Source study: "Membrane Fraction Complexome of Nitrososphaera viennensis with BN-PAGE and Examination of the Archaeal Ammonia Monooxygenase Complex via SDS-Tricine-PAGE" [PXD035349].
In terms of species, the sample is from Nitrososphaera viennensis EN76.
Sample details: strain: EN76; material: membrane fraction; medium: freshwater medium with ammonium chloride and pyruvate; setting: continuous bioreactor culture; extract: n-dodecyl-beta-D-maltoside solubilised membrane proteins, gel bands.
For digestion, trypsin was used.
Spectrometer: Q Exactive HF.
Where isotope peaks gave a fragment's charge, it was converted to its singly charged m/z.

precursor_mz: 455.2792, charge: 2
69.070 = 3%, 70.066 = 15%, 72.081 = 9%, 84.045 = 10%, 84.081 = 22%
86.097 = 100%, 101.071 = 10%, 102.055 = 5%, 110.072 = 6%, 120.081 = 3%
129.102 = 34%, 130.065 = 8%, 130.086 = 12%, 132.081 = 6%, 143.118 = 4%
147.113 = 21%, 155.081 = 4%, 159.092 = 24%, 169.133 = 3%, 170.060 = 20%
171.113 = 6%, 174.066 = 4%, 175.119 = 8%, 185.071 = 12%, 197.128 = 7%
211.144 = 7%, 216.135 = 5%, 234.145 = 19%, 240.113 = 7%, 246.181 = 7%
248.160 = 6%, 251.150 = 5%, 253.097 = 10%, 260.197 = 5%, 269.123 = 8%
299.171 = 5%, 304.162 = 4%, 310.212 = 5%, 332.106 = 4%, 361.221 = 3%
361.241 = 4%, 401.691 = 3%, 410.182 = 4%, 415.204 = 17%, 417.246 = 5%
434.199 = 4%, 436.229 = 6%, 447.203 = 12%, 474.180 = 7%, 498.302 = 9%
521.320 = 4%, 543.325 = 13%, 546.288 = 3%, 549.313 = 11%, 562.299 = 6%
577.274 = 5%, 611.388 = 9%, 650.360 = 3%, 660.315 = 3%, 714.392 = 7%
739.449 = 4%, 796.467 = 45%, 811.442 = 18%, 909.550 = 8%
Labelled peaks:
84.05	imm(Q-NH3)
84.08	imm(K-NH3)
86.10	imm(L/I)
101.07	imm(Q)
110.07	imm(H)
129.10	y1-H2O
130.09	y1-NH3
143.12	a2
147.11	y1
171.11	b2
248.16	y2
299.17	b3
361.22	y6-H2O²⁺
361.24	y3
436.23	GQLH internal
498.30	y4
521.32	a5
549.31	b5
611.39	y5
739.45	y6
796.47	y7
909.55	parent
Interpretation: IGQLHLTK, probability 99%
Monoisotopic mass: 908.5444 Da
From protein: Putative heme-copper oxidase subunit II (coxB, A0A060HPG5)
Position in protein: 62-69
Taxon: Nitrososphaera viennensis
Cleavage: one end was not made by the enzyme